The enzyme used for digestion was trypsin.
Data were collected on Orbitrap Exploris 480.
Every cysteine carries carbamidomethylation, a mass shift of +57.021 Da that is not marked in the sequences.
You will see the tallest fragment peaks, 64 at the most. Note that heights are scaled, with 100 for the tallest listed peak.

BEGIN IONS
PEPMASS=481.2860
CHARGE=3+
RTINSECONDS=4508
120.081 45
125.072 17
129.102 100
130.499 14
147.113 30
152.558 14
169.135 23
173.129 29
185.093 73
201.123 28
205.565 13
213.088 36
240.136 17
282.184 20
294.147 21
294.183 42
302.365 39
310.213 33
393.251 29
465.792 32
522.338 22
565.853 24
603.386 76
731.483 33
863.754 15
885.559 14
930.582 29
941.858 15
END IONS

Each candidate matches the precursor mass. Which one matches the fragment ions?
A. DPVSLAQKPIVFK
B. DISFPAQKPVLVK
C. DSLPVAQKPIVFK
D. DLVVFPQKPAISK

A.

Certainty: very high, 99%
Ions assigned: 120.081 [imm(F)], 129.102 [y1-H2O], 147.113 [y1], 173.129 [int(SL-CO)], 185.093 [a2], 201.123 [int(SL)], 213.088 [b2], 294.147 [b3-H2O], 294.183 [y2], 310.213 [int(PIV)], 393.251 [y3], 465.792 [y8^2], 522.338 [y9^2], 565.853 [y10^2], 603.386 [y5], 731.483 [y6], 930.582 [y8]